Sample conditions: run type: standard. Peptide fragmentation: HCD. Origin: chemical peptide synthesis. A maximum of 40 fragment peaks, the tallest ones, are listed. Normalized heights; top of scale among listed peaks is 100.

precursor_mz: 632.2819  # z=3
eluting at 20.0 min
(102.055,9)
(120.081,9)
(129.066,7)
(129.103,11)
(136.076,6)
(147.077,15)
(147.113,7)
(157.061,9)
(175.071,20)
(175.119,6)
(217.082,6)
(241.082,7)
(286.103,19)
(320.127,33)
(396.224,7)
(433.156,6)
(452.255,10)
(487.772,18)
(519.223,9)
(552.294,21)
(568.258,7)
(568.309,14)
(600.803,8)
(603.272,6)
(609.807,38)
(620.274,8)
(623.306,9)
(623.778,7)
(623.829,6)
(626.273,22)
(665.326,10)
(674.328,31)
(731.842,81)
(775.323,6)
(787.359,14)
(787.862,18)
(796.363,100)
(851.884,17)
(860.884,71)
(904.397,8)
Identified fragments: 102.055 imm. E | 129.066 AG internal | 147.077 a2 | 157.061 b2-18 | 175.071 b2 | 175.119 y1 | 217.082 SE internal | 286.103 b3-18 | 433.156 b4 | 452.255 y8(2+) | 487.772 y9(2+) | 552.294 y10(2+) | 600.803 y11-18(2+) | 603.272 y16(3+) | 609.807 y11(2+) | 626.273 parent-18(3+) | 665.326 y12-18(2+) | 674.328 y12(2+) | 731.842 y13(2+) | 787.359 y14-18(2+) | 787.862 y14-18(2+)+i | 796.363 y14(2+) | 851.884 y15-18(2+) | 860.884 y15(2+) | 904.397 y16(2+)
Top hit: SSEEDEDEAGTRVEVSR, 99%
Calculated mass: 1893.8188 Da | Precursor mass error: +2.7 ppm | Share of listed intensity explained: 80% | Cleavages seen: 10 of 16 | Order not shown by the fragments: G10-S16